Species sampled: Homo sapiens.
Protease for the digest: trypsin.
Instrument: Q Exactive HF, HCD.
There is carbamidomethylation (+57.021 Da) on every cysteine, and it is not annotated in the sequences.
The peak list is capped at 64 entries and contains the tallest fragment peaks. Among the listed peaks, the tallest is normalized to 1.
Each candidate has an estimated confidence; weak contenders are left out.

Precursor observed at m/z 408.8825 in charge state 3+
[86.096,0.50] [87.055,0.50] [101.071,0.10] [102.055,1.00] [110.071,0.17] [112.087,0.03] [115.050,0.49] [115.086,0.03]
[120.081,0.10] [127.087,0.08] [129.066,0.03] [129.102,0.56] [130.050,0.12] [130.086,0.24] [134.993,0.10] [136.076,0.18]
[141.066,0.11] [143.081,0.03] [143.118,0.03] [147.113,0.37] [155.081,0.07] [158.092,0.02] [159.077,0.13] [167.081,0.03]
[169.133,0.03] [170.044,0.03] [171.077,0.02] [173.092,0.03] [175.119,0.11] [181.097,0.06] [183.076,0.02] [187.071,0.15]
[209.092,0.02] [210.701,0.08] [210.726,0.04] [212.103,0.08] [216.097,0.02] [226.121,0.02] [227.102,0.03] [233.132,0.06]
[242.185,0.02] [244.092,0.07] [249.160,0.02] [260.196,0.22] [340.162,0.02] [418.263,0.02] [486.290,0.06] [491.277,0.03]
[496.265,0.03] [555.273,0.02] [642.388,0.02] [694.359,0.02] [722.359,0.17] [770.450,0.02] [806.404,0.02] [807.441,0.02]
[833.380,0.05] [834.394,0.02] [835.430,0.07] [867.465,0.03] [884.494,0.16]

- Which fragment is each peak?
  102.055 -> immonium E | 129.102 -> y(1)-18 | 86.096 -> immonium L/I | 87.055 -> a(2) | 115.050 -> b(2) | 147.113 -> y(1) | 130.086 -> y(1)-17 | 260.196 -> y(2) | 722.359 -> internal PNQRPE | 884.494 -> y(7) | 101.071 -> immonium Q | 244.092 -> b(3) | 486.290 -> y(4) | 112.087 -> immonium R-17 | 491.277 -> y(8)^2 | 867.465 -> y(7)-17 | 216.097 -> a(3) | 770.450 -> y(6) | 242.185 -> y(2)-18 | 340.162 -> internal PNQ | 642.388 -> y(5)

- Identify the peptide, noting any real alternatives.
    GGEPNQRPELK (99%)

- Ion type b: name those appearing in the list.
  b2 and b3.

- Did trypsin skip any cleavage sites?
  No.

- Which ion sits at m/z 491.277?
  m/z: 491.277 | Ion: y(8)^2 | Description: the last 8 residues (PNQRPELK), charge 2+

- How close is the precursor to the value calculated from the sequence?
  The calculated m/z comes out at 408.8826, for an error of -0.1 ppm.